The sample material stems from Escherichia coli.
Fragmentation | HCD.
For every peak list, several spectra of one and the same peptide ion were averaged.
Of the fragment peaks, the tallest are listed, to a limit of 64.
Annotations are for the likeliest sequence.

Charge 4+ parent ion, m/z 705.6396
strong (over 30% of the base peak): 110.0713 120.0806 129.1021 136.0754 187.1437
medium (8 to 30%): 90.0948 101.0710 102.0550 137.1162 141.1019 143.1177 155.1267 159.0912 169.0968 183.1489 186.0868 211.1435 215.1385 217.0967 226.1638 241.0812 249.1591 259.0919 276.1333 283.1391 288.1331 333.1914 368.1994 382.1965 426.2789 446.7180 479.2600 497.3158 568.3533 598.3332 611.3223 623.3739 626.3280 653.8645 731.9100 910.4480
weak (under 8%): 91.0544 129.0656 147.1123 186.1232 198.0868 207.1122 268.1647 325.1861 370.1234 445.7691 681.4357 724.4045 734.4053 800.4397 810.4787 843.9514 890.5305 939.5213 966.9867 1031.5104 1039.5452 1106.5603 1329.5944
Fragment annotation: 155.1267 y1, 226.1638 y2, 426.2789 y4, 497.3158 y5, 249.1591 y5++, 568.3533 y6, 681.4357 y7, 810.4787 y8, 939.5213 y9, 137.1162 y1-H2O, 101.0710 imm. Q, 102.0550 imm. E
Ranked matches:
1) SLAISLILQDTSR[+10.0083]TLEEEEIAATVAK[+8.0142]: 90%
Elemental formula: C109[13C]12H209N25[15N]6O44 | Theoretical neutral mass: 2818.5294 Da | Protein's organism: Escherichia coli